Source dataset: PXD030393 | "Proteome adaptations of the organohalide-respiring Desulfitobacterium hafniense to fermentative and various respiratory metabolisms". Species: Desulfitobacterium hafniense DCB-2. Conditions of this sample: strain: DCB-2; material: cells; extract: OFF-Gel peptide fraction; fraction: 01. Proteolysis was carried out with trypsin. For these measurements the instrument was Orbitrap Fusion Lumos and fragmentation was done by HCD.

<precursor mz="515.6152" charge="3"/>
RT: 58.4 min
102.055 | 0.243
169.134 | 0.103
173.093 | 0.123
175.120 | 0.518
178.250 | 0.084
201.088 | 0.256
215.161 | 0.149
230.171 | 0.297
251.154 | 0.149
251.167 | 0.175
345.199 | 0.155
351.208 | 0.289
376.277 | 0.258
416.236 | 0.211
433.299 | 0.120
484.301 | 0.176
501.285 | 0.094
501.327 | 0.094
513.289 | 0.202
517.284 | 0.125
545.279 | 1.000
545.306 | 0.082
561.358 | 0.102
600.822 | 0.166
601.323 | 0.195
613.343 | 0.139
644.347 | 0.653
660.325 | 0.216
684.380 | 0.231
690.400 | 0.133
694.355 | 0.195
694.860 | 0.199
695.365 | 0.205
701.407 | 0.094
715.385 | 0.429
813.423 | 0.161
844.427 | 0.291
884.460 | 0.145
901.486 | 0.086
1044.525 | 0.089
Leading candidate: (tmt)-RDAEVAEAEAVR (prob. 90%)
Formula: C61[13C]4H110N19[15N]O23; Monoisotopic mass: 1543.8157 Da; Mass error: +5.2 ppm; Explained intensity: 16%; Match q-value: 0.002; From protein: Band 7 protein (Dhaf_3314, B8G2I2); Residues: 208-219; Residues the ladder does not order: R1-D2, A3-E7, A8-V11
Fragment ions: 175.120 = y1 | 545.306 = y5 | 1044.525 = y10 | 251.154 = b2^2+ | 102.055 = imm. E | 230.171 = whole tag